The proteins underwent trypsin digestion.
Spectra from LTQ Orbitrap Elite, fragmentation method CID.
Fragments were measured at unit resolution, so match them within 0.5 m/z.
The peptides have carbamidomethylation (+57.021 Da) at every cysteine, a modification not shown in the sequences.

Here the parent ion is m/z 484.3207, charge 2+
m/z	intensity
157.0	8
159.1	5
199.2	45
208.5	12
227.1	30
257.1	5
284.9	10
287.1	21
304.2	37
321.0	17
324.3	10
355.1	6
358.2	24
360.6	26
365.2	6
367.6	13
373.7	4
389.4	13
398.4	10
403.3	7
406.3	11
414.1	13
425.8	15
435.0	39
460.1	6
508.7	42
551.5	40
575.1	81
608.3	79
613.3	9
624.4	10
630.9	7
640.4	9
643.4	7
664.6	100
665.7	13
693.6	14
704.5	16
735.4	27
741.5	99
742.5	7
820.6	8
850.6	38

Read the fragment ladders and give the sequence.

From precursor m/z 484.3207 and charge 2+, the neutral mass comes to 966.627 Da.

The y ions, taken from the C-terminus, build up from water plus a proton (19.018):
y2 304.2: +285.2 = a mass that would fit E + R, or V + W
y3 403.3: +99.1 = V
y5 613.3: +210.0 = a mass that would fit L/I + P
y6 741.5: +128.2 = K/Q
Interval from the last y ion to the full peptide (MH+): 226.1 = a mass that would fit E + P, or L/I + L/I

b series, N-terminal residue first, counted from a proton (1.007):
b2 227.1: +226.1 = a mass that would fit E + P, or L/I + L/I
b 664.6: +437.5 = an unassigned stretch
b 850.6: +186.0 = W
How far from the last b ion to MH+ minus water? 99.0 = V

Together the steps give {226.1}(K/Q){210.0}VWV, with each open stretch written as its mass.

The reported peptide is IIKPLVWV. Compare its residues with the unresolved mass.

226.1 = II (calculated 226.168)
210.0 = PL (calculated 210.137)
Calculated mass 966.627 Da; observed 966.627 Da.

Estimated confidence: almost certain, 98%
Fragment matches: 304.2 (y2); 403.3 (y3); 613.3 (y5); 741.5 (y6); 227.1 (b2); 664.6 (b6); 850.6 (b7); 425.8 (b7^2); 199.2 (a2); 159.1 (imm W); 665.7 (b6 iso1); 742.5 (y6 iso1)